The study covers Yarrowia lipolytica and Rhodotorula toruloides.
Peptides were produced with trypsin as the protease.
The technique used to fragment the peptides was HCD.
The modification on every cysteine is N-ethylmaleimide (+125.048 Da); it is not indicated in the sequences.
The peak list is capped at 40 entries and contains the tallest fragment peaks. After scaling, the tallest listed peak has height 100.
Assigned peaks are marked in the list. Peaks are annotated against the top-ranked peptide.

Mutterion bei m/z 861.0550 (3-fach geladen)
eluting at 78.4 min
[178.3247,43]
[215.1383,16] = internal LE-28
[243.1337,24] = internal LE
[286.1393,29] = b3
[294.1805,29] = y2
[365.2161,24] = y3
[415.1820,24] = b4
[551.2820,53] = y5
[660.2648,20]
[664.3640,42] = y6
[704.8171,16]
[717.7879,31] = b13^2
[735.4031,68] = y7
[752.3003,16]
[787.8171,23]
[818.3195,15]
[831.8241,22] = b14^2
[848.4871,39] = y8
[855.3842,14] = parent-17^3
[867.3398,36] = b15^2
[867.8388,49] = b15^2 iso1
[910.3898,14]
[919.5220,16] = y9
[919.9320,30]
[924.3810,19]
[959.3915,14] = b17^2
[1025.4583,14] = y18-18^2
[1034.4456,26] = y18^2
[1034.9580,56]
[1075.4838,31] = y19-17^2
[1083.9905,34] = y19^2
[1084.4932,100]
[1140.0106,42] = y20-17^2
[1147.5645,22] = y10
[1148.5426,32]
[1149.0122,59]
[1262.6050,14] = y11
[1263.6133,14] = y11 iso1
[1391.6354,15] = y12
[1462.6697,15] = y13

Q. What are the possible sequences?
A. GDLEVDDHHTAEDCALALGEAFK (prob. 99%)

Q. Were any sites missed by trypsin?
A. Missed sites: 0.

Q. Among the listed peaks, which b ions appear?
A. b3, b4, b13, b14, b15 and b17.